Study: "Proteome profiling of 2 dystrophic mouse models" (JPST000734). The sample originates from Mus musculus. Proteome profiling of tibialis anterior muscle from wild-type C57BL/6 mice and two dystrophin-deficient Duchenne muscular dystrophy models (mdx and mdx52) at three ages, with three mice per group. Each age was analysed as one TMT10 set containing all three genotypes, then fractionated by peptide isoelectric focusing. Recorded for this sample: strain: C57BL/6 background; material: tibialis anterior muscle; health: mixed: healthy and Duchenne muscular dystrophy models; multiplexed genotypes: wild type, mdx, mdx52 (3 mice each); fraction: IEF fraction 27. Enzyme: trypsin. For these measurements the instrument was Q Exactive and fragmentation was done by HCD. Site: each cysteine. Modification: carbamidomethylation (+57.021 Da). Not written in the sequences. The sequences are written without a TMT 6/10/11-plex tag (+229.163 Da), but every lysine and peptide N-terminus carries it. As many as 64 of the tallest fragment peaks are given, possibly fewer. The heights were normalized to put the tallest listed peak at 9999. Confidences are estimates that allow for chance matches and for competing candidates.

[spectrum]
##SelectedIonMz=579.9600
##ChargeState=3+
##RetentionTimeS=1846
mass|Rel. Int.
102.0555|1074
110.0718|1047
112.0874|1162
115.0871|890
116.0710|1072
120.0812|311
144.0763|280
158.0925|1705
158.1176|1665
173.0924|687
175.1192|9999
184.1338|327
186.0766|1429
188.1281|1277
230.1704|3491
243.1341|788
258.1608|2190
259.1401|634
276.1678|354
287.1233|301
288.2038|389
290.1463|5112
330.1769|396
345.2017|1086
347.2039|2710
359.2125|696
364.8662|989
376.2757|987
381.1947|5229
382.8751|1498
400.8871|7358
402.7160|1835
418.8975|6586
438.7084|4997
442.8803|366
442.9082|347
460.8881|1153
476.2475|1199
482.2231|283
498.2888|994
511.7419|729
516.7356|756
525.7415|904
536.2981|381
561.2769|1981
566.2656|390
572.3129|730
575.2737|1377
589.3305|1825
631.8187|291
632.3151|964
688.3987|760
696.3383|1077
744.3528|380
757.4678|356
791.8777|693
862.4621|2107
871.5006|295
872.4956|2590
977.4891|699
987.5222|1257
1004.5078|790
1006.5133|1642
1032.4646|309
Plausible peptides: {"ERMDDSSVLEATR": 0.99}
PTMs: only the fixed ones
Elemental formula: C67[13C]4H121N20[15N]O27S
Error: +0.9 ppm
Backbone bonds with an ion: 11 of 12
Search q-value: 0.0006
Protein: Isoform 2 of PALM2-AKAP2 fusion protein (Pakap, O54931-2)
Protein positions: 842-854
Observed mass: 1736.858 Da
Order taken from the database: M3-D4
Explained peaks:
- 175.12: y1
- 276.17: y2
- 347.20: y3
- 476.25: y4
- 589.33: y5
- 688.40: y6
- 862.46: y8
- 977.49: y9
- 359.21: b1
- 258.16: b2 2+
- 381.19: b4 2+
- 438.71: b5 2+
- 482.22: b6 2+
- 525.74: b7 2+
- 575.27: b8 2+
- 631.82: b9 2+
- 696.34: b10 2+
- 158.09: y1-NH3
- 259.14: y2-NH3
- 330.18: y3-NH3
- 498.29: b2-NH3
- 744.35: b4-NH3
- 1032.46: b7-H2O
- 516.74: b7-H2O 2+
- 566.27: b8-H2O 2+
- 173.09: AT internal
- 243.13: LE internal
- 102.06: imm(E)
- 112.09: imm(R-NH3)
- 230.17: cleaved tag